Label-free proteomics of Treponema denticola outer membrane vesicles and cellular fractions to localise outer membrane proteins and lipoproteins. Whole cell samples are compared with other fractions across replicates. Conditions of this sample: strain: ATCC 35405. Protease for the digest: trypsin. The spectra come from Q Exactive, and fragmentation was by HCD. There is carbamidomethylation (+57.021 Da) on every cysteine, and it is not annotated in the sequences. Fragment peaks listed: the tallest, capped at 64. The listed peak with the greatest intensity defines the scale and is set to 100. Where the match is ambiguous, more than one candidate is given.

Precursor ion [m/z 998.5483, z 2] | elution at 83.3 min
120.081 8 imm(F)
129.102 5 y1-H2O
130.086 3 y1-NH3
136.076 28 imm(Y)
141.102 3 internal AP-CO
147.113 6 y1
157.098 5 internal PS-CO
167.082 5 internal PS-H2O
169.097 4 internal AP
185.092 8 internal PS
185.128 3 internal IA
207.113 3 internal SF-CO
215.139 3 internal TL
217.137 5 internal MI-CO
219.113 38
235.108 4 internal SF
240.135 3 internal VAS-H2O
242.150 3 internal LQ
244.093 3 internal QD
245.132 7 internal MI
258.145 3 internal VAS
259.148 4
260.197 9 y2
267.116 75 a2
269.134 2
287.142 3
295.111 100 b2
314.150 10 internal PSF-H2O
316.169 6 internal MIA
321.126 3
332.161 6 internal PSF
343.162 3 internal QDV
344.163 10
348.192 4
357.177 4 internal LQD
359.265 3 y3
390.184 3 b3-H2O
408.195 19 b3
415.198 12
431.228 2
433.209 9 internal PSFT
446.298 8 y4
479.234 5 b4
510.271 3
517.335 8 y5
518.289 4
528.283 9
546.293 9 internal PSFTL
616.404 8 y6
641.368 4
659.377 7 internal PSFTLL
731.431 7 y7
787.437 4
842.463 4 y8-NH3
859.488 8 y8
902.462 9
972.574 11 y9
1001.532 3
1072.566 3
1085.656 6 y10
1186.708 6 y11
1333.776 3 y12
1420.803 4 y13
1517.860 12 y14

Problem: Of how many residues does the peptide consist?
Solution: 18 residues in total.

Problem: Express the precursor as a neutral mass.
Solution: 1995.082 Da, which is the difference m/z − 1.00728 multiplied by 2.

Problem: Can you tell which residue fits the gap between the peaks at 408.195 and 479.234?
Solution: Gap of 71.039 observed, consistent with residue mass 71.037 for alanine (A).

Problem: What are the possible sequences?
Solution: YMIAPSFTLLQDVASVLK (99%)